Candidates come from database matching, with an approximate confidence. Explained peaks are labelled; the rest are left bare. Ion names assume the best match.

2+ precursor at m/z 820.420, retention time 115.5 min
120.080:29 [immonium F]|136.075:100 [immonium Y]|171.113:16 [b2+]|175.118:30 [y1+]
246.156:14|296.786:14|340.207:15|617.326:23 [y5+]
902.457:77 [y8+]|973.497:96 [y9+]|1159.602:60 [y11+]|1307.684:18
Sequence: VAYFSVAGLDEEALR
How sure: fairly confident
Competing matches: nothing close
Mods: none
Molecular formula: C74H114N18O24
Theoretical neutral mass: 1638.8253 Da
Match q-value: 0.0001
Organism: Chlamydomonas reinhardtii
Observed mass: 1638.825 Da
Order not shown by the fragments: V1-A2, Y3-F4, S5-V6, G8-D10, E11-L14

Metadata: The sample was prepared from Chlamydomonas reinhardtii. Recorded for this sample: material: soluble secretome of mating gametes; extract: SDS-PAGE gel slice, tryptic digest. Peptides were generated by digestion with trypsin. Spectrometer: Orbitrap Fusion.